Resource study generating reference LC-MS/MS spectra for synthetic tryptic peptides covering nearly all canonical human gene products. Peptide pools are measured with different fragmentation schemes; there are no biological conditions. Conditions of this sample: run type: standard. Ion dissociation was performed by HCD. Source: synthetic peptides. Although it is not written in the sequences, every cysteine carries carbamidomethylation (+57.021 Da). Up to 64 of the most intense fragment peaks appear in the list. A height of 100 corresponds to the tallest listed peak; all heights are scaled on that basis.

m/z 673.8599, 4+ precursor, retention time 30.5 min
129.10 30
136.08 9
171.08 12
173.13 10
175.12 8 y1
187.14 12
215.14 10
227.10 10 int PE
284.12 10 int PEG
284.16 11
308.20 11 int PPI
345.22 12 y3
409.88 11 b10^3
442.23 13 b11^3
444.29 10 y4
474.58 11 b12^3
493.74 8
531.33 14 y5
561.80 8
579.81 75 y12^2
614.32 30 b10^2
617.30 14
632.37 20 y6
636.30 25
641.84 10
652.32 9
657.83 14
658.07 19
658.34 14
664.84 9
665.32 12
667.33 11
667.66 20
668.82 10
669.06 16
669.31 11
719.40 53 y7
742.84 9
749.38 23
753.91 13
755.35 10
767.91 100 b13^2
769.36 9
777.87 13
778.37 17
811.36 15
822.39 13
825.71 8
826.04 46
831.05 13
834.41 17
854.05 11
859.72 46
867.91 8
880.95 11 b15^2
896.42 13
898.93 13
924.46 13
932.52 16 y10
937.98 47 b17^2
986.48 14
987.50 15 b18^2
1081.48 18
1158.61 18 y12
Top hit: HIHQKQETPQPPIPEGGVSTSVGLR (confident)
Chemical formula: C117H190N36O37 | Residues whose order the peaks leave open: H1-Q10, P14-E15, G23-L24